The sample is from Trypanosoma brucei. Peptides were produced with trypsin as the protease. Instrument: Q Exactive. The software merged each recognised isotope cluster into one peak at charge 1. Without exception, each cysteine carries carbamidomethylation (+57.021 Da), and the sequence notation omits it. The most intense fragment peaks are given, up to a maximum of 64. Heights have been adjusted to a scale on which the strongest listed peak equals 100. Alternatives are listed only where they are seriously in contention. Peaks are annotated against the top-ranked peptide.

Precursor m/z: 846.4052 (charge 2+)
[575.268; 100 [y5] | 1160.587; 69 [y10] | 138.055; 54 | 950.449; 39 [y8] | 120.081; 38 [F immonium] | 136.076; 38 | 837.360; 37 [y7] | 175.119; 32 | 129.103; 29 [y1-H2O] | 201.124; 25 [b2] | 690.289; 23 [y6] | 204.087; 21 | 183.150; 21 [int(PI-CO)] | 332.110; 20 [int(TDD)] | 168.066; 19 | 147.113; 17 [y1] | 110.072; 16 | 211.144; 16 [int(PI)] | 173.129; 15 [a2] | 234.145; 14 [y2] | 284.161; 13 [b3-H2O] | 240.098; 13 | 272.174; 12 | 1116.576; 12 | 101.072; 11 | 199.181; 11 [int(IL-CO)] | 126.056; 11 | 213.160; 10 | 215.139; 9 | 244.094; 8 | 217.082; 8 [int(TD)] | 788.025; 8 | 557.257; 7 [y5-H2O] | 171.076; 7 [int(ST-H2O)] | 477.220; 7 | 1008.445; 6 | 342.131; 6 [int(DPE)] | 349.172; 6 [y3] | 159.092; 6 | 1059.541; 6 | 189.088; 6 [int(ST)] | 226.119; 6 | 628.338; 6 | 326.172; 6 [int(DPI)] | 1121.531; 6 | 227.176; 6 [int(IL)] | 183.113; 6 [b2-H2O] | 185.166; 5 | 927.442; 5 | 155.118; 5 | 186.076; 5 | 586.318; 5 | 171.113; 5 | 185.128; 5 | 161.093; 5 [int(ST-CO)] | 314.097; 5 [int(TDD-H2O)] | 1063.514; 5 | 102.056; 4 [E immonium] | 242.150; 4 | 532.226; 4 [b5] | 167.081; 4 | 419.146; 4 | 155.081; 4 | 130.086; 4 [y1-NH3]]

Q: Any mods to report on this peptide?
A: No modification to report.

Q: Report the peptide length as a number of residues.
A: The peptide is 15 residues long.

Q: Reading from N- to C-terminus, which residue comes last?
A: The residue is lysine (K).

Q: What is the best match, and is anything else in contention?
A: {"LSTDDPILFDPEDSK": 0.99}

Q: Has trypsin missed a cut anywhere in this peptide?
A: Zero missed sites.

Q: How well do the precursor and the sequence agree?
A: Against the calculated m/z of 846.4042, the error is +1.2 ppm.

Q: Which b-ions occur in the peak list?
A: b2 and b5.

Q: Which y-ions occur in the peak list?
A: y1, y2, y3, y5, y6, y7, y8 and y10.